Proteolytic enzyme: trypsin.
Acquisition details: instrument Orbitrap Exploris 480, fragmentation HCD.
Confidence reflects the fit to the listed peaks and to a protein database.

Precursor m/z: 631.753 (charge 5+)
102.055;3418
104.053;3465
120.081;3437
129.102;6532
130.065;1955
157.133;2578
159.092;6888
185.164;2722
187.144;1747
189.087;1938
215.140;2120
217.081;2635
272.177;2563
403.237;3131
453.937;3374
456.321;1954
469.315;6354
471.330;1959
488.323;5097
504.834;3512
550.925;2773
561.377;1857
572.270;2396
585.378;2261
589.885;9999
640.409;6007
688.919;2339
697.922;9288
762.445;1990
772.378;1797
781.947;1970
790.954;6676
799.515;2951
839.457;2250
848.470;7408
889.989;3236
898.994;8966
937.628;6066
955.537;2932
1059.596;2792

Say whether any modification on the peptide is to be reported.
No, there is none to report.

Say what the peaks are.
456.321 → y4
937.628 → y9
469.315 → y9 2+
504.834 → y10 2+
561.377 → y11 2+
589.885 → y12 2+
640.409 → y13 2+
697.922 → y14 2+
762.445 → y15 2+
790.954 → y16 2+
848.470 → y17 2+
898.994 → y18 2+
955.537 → y19 2+
488.323 → b4
585.378 → b5
799.515 → b7
1059.596 → b9
129.102 → y1-H2O
688.919 → y14-H2O 2+
781.947 → y16-H2O 2+
839.457 → y17-H2O 2+
889.989 → y18-H2O 2+
187.144 → int IT-CO
189.087 → int TD-CO
215.140 → int IT
217.081 → int TD
102.055 → imm. E
104.053 → imm. M
120.081 → imm. F
159.092 → imm. W

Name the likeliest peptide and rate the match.
1. LKFVPITMEWLTDGEDTGLAPGKKAPVLK [firm, 99%]

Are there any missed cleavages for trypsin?
3: after K2, K23 and K24.

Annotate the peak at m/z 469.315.
The identity of the m/z 469.315 peak is y9 2+: the last 9 residues (PGKKAPVLK), charge 2+.

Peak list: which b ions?
b4, b5, b7 and b9.

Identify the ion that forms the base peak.
m/z 589.885 is y12 2+: the last 12 residues (GLAPGKKAPVLK), charge 2+.